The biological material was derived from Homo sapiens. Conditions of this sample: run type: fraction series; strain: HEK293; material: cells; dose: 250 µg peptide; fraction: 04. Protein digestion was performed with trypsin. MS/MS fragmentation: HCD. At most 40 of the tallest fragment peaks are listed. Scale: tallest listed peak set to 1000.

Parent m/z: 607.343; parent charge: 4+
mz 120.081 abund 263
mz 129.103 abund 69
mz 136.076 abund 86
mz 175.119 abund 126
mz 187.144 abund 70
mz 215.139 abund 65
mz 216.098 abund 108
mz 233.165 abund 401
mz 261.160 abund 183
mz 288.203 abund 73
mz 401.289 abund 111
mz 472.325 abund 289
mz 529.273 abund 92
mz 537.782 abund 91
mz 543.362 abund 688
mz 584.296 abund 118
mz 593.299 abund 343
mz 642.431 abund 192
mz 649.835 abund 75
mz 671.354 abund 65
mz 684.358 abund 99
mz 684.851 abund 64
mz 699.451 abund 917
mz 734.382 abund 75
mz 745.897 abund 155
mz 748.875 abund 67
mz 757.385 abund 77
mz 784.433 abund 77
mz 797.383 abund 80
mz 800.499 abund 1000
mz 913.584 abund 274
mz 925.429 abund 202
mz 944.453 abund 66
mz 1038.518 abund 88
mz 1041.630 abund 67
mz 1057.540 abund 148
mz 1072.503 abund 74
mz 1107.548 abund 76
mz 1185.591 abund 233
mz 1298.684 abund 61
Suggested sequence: IFSSLHVSGEQLSQLTGVAAILR (0.99)
Modifications: none
Elemental formula: C108H180N30O33
Organism: Homo sapiens
Observed mass: 2425.343 Da
Residues the ladder does not order: I1-F2, S3-V7, S8-E10, S13-Q14
Peak labels:
175.119: y1
288.203: y2
401.289: y3
472.325: y4
543.362: y5
642.431: y6
699.451: y7
800.499: y8
913.584: y9
261.160: b2
784.433: b7
1057.540: b10
529.273: b10++
1185.591: b11
593.299: b11++
1298.684: b12
649.835: b12++
757.385: b14++
584.296: b11-H2O++
684.358: b13-H2O++
748.875: b14-NH3++
233.165: a2
187.144: LT-CO internal
215.139: LT internal
216.098: SQ internal
120.081: imm F